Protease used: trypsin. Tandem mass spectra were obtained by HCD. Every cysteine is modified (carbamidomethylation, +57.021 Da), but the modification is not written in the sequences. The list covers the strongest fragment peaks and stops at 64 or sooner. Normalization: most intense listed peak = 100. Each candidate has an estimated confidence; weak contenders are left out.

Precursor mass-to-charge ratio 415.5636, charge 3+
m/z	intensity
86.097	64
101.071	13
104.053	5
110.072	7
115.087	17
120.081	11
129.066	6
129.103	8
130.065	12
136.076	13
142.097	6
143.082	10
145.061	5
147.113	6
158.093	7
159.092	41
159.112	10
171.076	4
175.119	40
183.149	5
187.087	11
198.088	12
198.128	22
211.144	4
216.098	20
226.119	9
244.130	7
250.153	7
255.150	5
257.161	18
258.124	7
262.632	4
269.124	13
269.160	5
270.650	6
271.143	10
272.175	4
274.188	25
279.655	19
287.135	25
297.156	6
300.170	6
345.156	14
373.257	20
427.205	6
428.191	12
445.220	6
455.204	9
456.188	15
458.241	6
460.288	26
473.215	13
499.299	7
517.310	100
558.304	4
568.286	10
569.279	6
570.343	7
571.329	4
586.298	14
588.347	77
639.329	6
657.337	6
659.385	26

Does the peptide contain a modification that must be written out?
No, there is none to report.

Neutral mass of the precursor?
With 1.00728 as the proton mass, (m/z − 1.00728) × 3 = 1243.669 Da.

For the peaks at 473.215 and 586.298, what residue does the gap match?
The gap is 113.083, which matches leucine or isoleucine (L/I), residue mass 113.084.

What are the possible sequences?
QSAWLAAGSVVR (confidence 0.99)

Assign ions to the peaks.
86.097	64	imm L/I
101.071	13	a1
104.053	5	?
110.072	7	?
115.087	17	internal-AA-CO
120.081	11	?
129.066	6	internal-AG
129.103	8	?
130.065	12	?
136.076	13	?
142.097	6	?
143.082	10	internal-AA
145.061	5	internal-GS
147.113	6	?
158.093	7	y1-NH3
159.092	41	imm W
159.112	10	?
171.076	4	?
175.119	40	y1
183.149	5	?
187.087	11	?
198.088	12	b2-H2O
198.128	22	?
211.144	4	?
216.098	20	b2
226.119	9	internal-GSV-H2O
244.130	7	internal-GSV
250.153	7	y5-H2O^2
255.150	5	?
257.161	18	y2-NH3
258.124	7	internal-AW
262.632	4	?
269.124	13	b3-H2O
269.160	5	?
270.650	6	?
271.143	10	?
272.175	4	internal-WL-CO
274.188	25	y2
279.655	19	?
287.135	25	b3
297.156	6	?
300.170	6	internal-WL
345.156	14	internal-SAW
373.257	20	y3
427.205	6	?
428.191	12	?
445.220	6	a4
455.204	9	b4-H2O
456.188	15	b4-NH3
458.241	6	internal-SAWL
460.288	26	y4
473.215	13	b4
499.299	7	y5-H2O
517.310	100	y5
558.304	4	a5
568.286	10	b5-H2O
569.279	6	?
570.343	7	?
571.329	4	?
586.298	14	b5
588.347	77	y6
639.329	6	b6-H2O
657.337	6	b6
659.385	26	y7

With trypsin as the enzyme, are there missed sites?
Missed sites: 0.